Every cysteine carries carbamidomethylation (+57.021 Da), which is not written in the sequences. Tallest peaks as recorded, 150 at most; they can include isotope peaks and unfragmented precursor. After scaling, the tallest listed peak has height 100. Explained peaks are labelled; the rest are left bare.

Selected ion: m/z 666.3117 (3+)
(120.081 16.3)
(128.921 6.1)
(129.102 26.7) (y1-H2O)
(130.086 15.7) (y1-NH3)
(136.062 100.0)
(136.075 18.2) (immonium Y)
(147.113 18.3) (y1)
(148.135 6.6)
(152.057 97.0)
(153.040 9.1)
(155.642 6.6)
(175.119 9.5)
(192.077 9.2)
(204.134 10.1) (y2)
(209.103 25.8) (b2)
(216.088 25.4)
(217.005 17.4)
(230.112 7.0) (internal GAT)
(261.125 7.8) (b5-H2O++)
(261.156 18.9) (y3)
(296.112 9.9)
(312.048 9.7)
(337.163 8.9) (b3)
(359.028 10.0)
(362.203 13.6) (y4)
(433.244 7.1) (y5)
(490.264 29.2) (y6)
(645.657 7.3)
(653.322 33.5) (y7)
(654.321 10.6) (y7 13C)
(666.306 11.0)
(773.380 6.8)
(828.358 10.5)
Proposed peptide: AHQTTIM[Oxidation]GNTCLYGATGGK 99%
Monoisotopic mass: 1995.9142 Da
Error: -0.5 ppm
Protein: Glutamate synthase [NADPH] large chain (gltB, B4EXM7)
Location: 1318-1336
Observed mass: 1995.913 Da
Order taken from the database: A1-H2, T4-L12

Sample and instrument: The study covers Candida albicans and Proteus mirabilis HI4320. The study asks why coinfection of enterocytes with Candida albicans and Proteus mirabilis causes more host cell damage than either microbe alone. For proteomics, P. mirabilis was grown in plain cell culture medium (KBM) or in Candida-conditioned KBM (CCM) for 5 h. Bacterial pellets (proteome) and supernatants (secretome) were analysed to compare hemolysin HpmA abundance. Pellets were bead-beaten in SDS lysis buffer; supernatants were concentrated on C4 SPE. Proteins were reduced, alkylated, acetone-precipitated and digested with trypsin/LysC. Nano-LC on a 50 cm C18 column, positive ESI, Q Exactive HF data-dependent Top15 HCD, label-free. Sample details: strain: HI4320; medium: KBM cell culture medium; treatment: none (unconditioned medium); time: 5 h. Digestion enzyme: trypsin. MS/MS acquired on Q Exactive HF.